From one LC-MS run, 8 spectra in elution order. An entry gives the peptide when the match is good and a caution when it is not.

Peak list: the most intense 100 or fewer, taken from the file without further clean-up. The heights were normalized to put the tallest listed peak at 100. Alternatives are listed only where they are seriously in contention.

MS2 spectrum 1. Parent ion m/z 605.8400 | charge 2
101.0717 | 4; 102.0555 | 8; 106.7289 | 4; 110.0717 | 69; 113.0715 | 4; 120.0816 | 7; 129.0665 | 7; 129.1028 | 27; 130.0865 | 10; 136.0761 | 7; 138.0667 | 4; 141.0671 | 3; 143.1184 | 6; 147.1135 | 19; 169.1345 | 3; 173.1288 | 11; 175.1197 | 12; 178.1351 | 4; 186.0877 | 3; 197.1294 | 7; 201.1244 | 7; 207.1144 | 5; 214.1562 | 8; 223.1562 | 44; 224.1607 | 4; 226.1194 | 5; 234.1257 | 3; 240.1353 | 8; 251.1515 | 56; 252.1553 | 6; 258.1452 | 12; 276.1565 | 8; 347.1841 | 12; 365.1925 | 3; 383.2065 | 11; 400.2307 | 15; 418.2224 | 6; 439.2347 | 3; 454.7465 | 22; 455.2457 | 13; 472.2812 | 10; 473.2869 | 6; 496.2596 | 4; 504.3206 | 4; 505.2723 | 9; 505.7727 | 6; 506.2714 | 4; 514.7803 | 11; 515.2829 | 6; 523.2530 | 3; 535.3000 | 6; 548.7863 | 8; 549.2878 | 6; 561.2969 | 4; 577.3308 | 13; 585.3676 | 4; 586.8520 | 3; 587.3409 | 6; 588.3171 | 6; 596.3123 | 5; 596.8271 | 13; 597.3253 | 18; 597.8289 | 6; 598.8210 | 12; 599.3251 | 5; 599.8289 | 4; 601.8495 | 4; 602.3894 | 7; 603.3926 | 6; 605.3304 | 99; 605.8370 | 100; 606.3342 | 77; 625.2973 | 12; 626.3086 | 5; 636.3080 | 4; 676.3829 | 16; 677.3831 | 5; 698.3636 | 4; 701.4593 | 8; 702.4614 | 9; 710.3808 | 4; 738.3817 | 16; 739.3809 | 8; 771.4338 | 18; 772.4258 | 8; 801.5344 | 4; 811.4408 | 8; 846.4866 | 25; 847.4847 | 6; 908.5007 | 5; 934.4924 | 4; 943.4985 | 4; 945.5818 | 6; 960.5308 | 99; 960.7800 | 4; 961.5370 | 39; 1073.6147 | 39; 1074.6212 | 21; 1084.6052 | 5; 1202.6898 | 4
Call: HLNGLYLPQR
Probability correct: 99%
Runners-up: none
Mods: none | Error: +3.0 ppm | Neutral mass: 1209.665 Da | Order not shown by the fragments: G4-L5
What each peak is: imm. Q (101.0717); imm. H (110.0717); imm. Y (136.0761); y1 (175.1197); a2 (223.1562); a2 iso1 (224.1607); int(PQ) (226.1194); b2 (251.1515); b2 iso1 (252.1553); b3-18 (347.1841); b3 (365.1925); y3-17 (383.2065); y3 (400.2307); b5 (535.3000); precursor-18(2+) (596.8271); precursor-17(2+) (597.3253); precursor-17(2+) iso1 (597.8289); precursor(2+) (605.8370); precursor(2+) iso1 (606.3342); y5 (676.3829); y5 iso1 (677.3831); b6 (698.3636); b7 (811.4408); y7 (846.4866); y7 iso1 (847.4847); b8 (908.5007); y8-17 (943.4985); y8 (960.5308); y8 iso1 (961.5370); y9 (1073.6147); y9 iso1 (1074.6212)

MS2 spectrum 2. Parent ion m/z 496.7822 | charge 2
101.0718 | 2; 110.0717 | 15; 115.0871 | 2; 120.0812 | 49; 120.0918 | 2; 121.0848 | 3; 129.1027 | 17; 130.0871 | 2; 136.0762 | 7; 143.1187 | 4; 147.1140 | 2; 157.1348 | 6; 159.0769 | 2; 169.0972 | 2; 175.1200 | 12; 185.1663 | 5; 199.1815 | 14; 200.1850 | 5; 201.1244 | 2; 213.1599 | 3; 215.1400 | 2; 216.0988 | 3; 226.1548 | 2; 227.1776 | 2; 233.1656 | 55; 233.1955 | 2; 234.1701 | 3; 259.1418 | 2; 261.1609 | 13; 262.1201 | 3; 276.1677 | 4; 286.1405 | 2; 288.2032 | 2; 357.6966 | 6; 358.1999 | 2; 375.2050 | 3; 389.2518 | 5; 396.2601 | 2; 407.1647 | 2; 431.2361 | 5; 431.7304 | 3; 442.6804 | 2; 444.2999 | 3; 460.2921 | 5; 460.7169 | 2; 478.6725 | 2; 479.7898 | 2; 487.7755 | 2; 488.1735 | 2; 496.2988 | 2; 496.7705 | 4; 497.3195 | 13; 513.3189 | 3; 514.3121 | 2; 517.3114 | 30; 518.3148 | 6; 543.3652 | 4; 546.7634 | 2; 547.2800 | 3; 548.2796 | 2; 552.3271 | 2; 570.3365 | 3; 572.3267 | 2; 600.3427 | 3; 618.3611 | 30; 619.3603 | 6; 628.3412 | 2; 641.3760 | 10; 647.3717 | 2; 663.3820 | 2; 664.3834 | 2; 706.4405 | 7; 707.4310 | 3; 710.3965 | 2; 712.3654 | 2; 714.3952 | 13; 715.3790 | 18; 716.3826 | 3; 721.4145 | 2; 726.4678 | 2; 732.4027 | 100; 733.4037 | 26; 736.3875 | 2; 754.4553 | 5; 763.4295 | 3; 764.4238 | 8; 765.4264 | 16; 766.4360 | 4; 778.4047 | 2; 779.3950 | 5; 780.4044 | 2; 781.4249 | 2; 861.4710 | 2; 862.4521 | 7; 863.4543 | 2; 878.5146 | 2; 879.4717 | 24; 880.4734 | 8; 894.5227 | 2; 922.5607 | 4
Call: LFNTGAITR
Probability correct: 99%
Runners-up: none
Mods: none | Error: +4.8 ppm | Neutral mass: 991.550 Da | Order not shown by the fragments: none
What each peak is: imm. F (120.0812); imm. F iso1 (121.0848); int(TG) (159.0769); y1 (175.1200); int(IT) (215.1400); int(NT) (216.0988); a2 (233.1656); a2 iso1 (234.1701); y2-17 (259.1418); b2 (261.1609); int(FN) (262.1201); y2 (276.1677); y7-18(2+) (357.6966); y7-18(2+) iso1 (358.1999); b3 (375.2050); y3 (389.2518); y8-18(2+) (431.2361); y8-17(2+) (431.7304); y4 (460.2921); precursor-18(2+) (487.7755); y5 (517.3114); y5 iso1 (518.3148); y6-18 (600.3427); y6 (618.3611); y6 iso1 (619.3603); y7-18 (714.3952); y7-17 (715.3790); y7-17 iso1 (716.3826); y7 (732.4027); y7 iso1 (733.4037); y8-17 (862.4521); y8-17 iso1 (863.4543); y8 (879.4717); y8 iso1 (880.4734)

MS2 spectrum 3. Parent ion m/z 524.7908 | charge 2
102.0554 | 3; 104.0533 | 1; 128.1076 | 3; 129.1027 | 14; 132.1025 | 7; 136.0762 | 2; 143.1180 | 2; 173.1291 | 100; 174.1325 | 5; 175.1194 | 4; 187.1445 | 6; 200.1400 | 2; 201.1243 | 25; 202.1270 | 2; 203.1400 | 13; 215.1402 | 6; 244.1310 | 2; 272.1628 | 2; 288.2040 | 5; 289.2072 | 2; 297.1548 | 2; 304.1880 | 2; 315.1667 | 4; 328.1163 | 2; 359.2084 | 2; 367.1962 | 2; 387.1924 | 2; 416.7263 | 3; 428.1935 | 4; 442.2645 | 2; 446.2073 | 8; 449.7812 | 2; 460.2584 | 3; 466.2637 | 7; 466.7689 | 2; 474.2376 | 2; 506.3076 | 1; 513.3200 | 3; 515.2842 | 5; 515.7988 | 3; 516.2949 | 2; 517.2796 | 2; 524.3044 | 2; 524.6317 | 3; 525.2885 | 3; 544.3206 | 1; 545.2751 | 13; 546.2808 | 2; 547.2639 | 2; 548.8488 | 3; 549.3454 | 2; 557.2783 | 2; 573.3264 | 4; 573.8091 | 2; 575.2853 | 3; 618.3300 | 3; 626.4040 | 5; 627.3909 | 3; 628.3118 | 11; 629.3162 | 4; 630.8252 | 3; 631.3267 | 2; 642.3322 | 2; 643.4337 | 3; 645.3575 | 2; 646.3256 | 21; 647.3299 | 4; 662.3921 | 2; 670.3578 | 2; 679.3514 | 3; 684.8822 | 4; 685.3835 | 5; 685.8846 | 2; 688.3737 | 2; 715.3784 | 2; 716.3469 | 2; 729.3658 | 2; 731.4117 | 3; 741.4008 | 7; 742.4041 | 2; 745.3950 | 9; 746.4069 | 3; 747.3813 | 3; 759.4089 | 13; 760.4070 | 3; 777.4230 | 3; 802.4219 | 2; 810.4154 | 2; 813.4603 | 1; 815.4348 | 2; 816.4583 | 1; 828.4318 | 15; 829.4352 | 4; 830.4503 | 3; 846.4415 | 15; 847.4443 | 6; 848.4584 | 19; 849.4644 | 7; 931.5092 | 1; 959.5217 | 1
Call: SIADKMVTLA
Probability correct: 99%
Runners-up: none
Mods: none | Error: +3.4 ppm | Neutral mass: 1047.567 Da | Order not shown by the fragments: S1-I2
What each peak is: imm. M (104.0533); a2 (173.1291); a2 iso1 (174.1325); int(TL-28) (187.1445); b2 (201.1243); b2 iso1 (202.1270); y2 (203.1400); int(TL) (215.1402); int(DK) (244.1310); b3 (272.1628); y3 (304.1880); int(ADK) (315.1667); b4 (387.1924); int(ADKM) (446.2073); int(KMVT) (460.2584); int(DKMV) (474.2376); b5 (515.2842); a6 (618.3300); b6-18 (628.3118); b6-18 iso1 (629.3162); b6 (646.3256); b6 iso1 (647.3299); y6 (662.3921); b7 (745.3950); y7-18 (759.4089); y7-18 iso1 (760.4070); y7 (777.4230); b8-18 (828.4318); b8-18 iso1 (829.4352); y8-18 (830.4503); b8 (846.4415); b8 iso1 (847.4443); y8 (848.4584); y8 iso1 (849.4644); b9 (959.5217)

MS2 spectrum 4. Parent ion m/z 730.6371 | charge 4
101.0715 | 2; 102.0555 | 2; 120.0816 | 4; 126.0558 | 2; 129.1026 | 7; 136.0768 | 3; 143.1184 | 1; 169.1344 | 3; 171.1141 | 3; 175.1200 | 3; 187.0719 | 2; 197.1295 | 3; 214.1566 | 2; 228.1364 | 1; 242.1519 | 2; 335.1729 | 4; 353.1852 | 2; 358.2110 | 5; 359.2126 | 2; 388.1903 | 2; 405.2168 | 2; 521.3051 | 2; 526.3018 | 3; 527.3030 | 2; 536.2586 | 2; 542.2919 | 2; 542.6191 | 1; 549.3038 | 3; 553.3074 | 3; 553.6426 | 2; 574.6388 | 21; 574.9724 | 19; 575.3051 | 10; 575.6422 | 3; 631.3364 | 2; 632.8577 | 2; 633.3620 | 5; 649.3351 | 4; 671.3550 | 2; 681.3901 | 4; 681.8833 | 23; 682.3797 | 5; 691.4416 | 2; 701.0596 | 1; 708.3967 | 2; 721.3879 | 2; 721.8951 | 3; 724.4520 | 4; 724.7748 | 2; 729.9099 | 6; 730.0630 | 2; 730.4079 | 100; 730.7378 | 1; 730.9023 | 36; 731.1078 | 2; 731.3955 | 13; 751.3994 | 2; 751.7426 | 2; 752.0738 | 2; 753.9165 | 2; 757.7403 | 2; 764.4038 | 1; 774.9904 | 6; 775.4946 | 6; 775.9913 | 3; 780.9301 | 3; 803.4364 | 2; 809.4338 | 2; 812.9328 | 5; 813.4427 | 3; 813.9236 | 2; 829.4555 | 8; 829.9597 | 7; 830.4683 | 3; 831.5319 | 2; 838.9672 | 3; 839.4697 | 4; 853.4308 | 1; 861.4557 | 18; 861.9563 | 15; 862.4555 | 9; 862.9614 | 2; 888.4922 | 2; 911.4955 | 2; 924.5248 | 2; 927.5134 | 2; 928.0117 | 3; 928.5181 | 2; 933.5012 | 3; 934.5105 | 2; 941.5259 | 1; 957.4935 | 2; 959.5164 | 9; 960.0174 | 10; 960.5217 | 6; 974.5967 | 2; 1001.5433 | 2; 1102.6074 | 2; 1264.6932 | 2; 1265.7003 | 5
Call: QYLMIPGPTPVPPSVVAAMSRPM[Oxidation]IGHR via the M+1 peak
Probability correct: 65%
Runners-up: QYLMIPGPTPVPPSVVAAM[Oxidation]SRPMIGHR via the M+1 peak (confidence 20%)
Neutral mass: 2918.519 Da (M+1 peak)
What each peak is, taking the likeliest candidate: a1 (101.0715); imm. Y (136.0768); y1 (175.1200); int(VAA) (242.1519); int(PGPT) (353.1852); b3-17 (388.1903); b3 (405.2168); b4 (536.2586); y15(3+) (542.2919); int(PGPTPV) (549.3038); y16(3+) (574.6388); y16(3+) iso1 (574.9724); y16(3+) iso2 (575.3051); y16(3+) iso3 (575.6422); b5-18 (631.3364); b5 (649.3351); y12(2+) (671.3550); y14(2+) (764.4038); y15-64(2+) (780.9301); y15(2+) (812.9328); y16-64(2+) (829.4555); y16-64(2+) iso1 (829.9597); y16-64(2+) iso2 (830.4683); y16(2+) (861.4557); y16(2+) iso1 (861.9563); y16(2+) iso2 (862.4555); y16(2+) iso3 (862.9614); y18-64(2+) (927.5134); y18-64(2+) iso1 (928.0117); y18-64(2+) iso2 (928.5181); y18(2+) (959.5164); y18(2+) iso1 (960.0174); y18(2+) iso2 (960.5217)

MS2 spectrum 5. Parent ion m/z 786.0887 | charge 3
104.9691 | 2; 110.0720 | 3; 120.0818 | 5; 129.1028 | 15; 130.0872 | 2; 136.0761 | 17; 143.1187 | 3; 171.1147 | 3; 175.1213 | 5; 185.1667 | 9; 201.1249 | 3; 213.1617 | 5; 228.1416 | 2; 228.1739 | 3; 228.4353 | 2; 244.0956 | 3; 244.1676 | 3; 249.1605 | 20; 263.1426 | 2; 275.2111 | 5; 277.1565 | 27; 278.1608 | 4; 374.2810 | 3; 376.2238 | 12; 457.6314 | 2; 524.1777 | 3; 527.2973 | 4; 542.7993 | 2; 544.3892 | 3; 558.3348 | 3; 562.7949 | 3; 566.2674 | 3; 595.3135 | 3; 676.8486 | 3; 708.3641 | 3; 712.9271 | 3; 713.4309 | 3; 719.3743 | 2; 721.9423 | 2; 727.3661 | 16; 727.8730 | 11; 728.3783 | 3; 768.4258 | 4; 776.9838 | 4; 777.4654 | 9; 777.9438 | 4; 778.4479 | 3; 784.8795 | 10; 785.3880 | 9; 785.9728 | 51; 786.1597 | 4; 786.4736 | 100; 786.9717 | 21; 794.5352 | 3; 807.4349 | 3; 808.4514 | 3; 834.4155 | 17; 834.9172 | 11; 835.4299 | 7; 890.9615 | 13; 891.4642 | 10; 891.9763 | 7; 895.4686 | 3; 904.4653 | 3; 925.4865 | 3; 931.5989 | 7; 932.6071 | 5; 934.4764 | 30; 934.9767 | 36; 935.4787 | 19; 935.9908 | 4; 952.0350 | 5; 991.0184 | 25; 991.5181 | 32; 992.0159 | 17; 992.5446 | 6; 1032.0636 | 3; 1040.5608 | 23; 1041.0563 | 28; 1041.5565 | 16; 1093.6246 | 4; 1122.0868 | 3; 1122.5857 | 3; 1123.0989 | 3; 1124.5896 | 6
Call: LYVLSLVDTYGSN[Deamidated]MQQIVRR
Probability correct: 40%
Runners-up: LYVLSLVDTYGSNMQ[Deamidated]QIVRR (confidence 25%); LYVLSLVDTYGSNMQQ[Deamidated]IVRR (confidence 25%)
Neutral mass: 2355.244 Da
What each peak is, taking the likeliest candidate: imm. Y (136.0761); y1 (175.1213); int(VL-28) (185.1667); int(LS) (201.1249); int(VL) (213.1617); a2 (249.1605); int(YV) (263.1426); b2 (277.1565); b2 iso1 (278.1608); b3 (376.2238); b5-18 (558.3348); y10(2+) (595.3135); y11(2+) (676.8486); y12(2+) (727.3661); y12(2+) iso1 (727.8730); y12(2+) iso2 (728.3783); y14(2+) (834.4155); y14(2+) iso1 (834.9172); y15(2+) (890.9615); y15(2+) iso1 (891.4642); y16(2+) (934.4764); y16(2+) iso1 (934.9767); y16(2+) iso2 (935.4787); y17(2+) (991.0184); y17(2+) iso1 (991.5181); y17(2+) iso2 (992.0159); y18(2+) (1040.5608); y18(2+) iso1 (1041.0563); y18(2+) iso2 (1041.5565); y19(2+) (1122.0868); y19(2+) iso1 (1122.5857)

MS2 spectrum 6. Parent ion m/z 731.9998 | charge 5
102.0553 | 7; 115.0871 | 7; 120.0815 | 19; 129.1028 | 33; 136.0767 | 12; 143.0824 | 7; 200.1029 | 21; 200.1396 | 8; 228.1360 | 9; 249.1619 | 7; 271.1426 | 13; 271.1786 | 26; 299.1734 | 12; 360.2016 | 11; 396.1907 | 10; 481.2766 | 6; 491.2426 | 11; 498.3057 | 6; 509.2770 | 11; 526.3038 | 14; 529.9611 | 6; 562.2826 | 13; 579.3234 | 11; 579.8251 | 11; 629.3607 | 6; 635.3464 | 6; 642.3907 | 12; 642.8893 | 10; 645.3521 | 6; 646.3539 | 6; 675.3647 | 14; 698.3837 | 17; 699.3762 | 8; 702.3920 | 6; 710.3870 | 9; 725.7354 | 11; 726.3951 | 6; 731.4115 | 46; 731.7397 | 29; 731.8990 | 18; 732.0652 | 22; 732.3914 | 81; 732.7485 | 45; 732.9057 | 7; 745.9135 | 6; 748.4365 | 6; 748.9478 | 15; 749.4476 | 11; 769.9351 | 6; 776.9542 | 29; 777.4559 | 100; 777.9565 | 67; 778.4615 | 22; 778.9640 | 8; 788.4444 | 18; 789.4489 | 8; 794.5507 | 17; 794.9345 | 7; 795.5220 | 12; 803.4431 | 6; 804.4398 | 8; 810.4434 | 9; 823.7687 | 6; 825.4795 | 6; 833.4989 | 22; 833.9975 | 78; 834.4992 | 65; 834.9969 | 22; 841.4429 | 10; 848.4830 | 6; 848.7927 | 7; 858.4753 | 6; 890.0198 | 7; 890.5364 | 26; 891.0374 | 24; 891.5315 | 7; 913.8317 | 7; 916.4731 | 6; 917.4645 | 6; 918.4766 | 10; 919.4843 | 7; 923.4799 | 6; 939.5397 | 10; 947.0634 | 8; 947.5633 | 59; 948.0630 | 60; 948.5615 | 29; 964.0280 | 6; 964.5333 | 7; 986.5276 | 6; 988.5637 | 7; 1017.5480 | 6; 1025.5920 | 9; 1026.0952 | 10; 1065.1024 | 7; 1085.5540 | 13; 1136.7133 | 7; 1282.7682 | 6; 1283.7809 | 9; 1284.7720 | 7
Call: KGNIVADPQTGATSKPGVFAGGDVVTGAATVILAMGAGR via the M+1 peak
Probability correct: 65%
Runners-up: KGN[Deamidated]IVADPQTGATSKPGVFAGGDVVTGAATVILAMGAGR (confidence 15%); KGNIVADPQ[Deamidated]TGATSKPGVFAGGDVVTGAATVILAMGAGR (confidence 5%)
Neutral mass: 3654.963 Da (M+1 peak)
What each peak is, taking the likeliest candidate: imm. F (120.0815); y4 (360.2016); y5 (491.2426); y6 (562.2826); y7 (675.3647); b7 (698.3837); b15-17(2+) (726.3951); y8 (788.4444); y8 iso1 (789.4489); y19(2+) (858.4753); b9 (923.4799); y32(3+) (986.5276); y10 (988.5637); y24-17(2+) (1085.5540)

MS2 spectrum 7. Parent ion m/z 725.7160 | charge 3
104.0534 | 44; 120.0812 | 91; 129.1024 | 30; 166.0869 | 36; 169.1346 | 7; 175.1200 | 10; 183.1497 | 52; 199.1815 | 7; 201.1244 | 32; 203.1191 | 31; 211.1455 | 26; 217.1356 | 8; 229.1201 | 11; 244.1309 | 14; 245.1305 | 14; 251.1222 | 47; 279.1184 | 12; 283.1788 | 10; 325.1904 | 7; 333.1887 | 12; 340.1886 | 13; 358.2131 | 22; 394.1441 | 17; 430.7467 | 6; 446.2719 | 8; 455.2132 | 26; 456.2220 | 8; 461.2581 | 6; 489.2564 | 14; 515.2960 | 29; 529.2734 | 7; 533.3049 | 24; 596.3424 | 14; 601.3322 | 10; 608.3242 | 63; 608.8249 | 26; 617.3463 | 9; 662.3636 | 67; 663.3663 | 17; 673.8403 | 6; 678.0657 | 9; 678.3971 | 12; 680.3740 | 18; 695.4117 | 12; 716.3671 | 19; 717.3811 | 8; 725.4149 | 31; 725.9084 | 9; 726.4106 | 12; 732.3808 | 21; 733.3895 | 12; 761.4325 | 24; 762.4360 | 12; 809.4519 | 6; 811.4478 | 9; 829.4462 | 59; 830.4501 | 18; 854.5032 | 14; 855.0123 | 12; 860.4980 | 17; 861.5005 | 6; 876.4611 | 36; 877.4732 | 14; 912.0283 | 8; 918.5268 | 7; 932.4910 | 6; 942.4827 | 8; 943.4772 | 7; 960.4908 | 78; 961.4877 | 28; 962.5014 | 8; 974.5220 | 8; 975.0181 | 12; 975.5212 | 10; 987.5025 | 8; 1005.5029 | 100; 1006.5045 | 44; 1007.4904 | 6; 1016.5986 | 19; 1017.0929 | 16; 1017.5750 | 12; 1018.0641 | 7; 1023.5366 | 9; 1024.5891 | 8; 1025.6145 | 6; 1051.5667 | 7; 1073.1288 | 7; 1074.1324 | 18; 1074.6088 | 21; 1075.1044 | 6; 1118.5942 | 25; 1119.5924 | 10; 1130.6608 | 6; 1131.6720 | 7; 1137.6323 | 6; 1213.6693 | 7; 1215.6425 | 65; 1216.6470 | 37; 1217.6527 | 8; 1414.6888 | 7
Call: unassigned
Neutral mass: 2174.126 Da

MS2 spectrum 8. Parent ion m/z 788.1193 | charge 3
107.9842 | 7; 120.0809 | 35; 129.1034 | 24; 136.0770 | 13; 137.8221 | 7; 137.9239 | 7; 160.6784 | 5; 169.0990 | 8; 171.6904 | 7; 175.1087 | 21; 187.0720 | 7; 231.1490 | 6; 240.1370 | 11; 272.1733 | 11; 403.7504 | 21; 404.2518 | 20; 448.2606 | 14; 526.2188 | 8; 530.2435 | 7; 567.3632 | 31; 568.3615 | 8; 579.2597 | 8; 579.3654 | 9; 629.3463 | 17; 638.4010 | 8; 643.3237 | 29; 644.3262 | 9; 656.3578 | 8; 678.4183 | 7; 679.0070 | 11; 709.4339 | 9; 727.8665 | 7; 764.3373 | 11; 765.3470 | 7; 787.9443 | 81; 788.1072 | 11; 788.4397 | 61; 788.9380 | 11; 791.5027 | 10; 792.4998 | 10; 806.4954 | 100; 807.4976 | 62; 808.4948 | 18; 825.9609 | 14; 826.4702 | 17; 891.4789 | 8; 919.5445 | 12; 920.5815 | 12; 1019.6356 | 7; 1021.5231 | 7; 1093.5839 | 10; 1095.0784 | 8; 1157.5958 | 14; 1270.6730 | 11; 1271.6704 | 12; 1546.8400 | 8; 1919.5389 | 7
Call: LMDAFWPGPLTLVLPAAPVVPR via the M+2 peak
Probability correct: 90%
Runners-up: none
Mods: none | Neutral mass: 2361.336 Da (M+2 peak) | Order not shown by the fragments: L1-W6, P7-L14, P18-V20, P21-R22
What each peak is: imm. F (120.0809); int(PAA) (240.1370); y2 (272.1733); y8(2+) (403.7504); y8(2+) iso1 (404.2518); y5 (567.3632); y5 iso1 (568.3615); y6 (638.4010); y7 (709.4339); b6 (764.3373); b6 iso1 (765.3470); y8 (806.4954); y8 iso1 (807.4976); y8 iso2 (808.4948)

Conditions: In terms of species, the sample is from Desulfofundulus sp. TPOSR. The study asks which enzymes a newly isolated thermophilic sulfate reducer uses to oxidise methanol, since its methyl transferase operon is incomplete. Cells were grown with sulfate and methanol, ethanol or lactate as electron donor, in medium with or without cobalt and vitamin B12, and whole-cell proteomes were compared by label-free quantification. Sample conditions: strain: TPOSR (DSM 110707); genome: GCF_011393055.1; material: cells; treatment: lactate (20 mM) as electron donor; time: mid-exponential phase. Digestion was done with trypsin. The instrument was Orbitrap Exploris 480, and the fragmentation method was HCD.